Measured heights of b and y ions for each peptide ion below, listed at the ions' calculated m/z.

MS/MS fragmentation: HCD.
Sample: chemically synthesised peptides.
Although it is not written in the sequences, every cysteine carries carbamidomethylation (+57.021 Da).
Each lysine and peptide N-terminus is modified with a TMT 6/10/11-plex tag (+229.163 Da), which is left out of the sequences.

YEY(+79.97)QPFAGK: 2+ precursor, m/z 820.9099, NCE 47
	(376.276 29) "y1"
	(393.234 72) "b1"
	(433.297 45) "y2"
	(504.334 36) "y3"
	(522.276 100) "b2"
	(651.403 9) "y4"
	(748.456 30) "y5"
	(765.306 23) "b3"
	(893.364 13) "b4"
	(990.417 2) "b5"
	(1137.486 1) "b6"

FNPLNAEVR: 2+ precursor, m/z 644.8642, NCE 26
	(175.119 33) "y1"
	(274.187 100) "y2"
	(377.239 17) "b1"
	(491.282 33) "b2"
	(798.447 33) "y7"
	(912.490 33) "y8"
	(1015.541 83) "b7"
	(1114.609 17) "b8"

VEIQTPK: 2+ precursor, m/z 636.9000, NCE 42
	(329.239 47) "b1"
	(376.276 28) "y1"
	(458.281 85) "b2"
	(473.328 100) "y2"
	(571.365 31) "b3"
	(574.376 35) "y3"
	(699.424 46) "b4"
	(702.435 18) "y4"
	(800.472 38) "b5"
	(815.519 12) "y5"
	(944.561 12) "y6"